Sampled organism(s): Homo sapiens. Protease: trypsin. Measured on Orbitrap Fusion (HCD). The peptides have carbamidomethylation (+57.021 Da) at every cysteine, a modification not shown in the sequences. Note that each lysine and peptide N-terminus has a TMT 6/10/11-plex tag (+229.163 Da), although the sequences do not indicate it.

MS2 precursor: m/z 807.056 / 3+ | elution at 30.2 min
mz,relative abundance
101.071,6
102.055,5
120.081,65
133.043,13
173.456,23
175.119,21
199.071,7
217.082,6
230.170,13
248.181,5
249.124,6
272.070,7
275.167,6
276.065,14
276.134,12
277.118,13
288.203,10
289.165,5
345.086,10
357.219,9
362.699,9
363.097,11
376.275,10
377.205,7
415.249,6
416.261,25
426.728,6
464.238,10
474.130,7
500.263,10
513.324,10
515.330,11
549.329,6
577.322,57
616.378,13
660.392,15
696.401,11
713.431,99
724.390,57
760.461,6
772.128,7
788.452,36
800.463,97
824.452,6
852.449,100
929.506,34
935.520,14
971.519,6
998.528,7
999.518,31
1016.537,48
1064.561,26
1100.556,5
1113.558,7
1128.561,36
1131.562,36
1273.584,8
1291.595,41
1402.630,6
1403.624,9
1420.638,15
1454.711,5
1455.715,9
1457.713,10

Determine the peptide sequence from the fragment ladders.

Since the precursor at m/z 807.056 has charge 3+, its neutral mass is 2418.146 Da.

y series (read from the C-terminus; start 19.018, water plus a proton):
y1 175.119: +156.101 = R
y2 288.203: +113.084 = L/I
y3 416.261: +128.058 = Q
y4 515.330: +99.069 = V
y5 616.378: +101.048 = T
y6 713.431: +97.053 = P
y7 800.463: +87.032 = S
y8 929.506: +129.043 = E
y9 1016.537: +87.031 = S
y10 1131.562: +115.025 = D
y11 1291.595: +160.033 = C(+57.02)
y12 1420.638: +129.043 = E
From the final y ion to the full peptide (MH+): 998.52 = an unresolved gap

b ions: N-terminus first, starting mass one proton (1.007):
b1 377.205: +376.198 = M(+15.99) with the terminal +229.16
b2 464.238: +87.033 = S
b3 577.322: +113.084 = L/I
b4 724.390: +147.068 = F
b5 852.449: +128.059 = Q
b6 999.518: +147.069 = F
b7 1128.561: +129.043 = E
b9 1403.624: +275.063 = maybe C(+57.02) + D; order not shown

The spectrum matches M[Oxidation]SLFQFECDSESPTVQLR, whose calculated mass is 2418.140 Da. Caveat: nothing in these steps tells L from I.

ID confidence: very strong
Explained peaks:
Q immonium 101.071
E immonium 102.055
F immonium 120.081
C(cam) immonium 133.043
y1 175.119
SE-18 internal 199.071
SE internal 217.082
whole tag 230.170
FE-28 internal 249.124
CD internal 276.065
FQ internal 276.134
FE internal 277.118
y2 288.203
CDS-18 internal 345.086
y6^2 357.219
CDS internal 363.097
b1 377.205
y3 416.261
b2 464.238
y9-17^2 500.263
b3-64 513.324
y4 515.330
a3 549.329
b3 577.322
y5 616.378
b4-64 660.392
y6-17 696.401
y6 713.431
b4 724.390
b5-64 788.452
y7 800.463
a5 824.452
b5 852.449
y8 929.506
b6-64 935.520
a6 971.519
y9-18 998.528
b6 999.518
y9 1016.537
b7-64 1064.561
y10-18 1113.558
b7 1128.561
y10 1131.562
y11-18 1273.584
y11 1291.595
y12-18 1402.630
b9 1403.624
y12 1420.638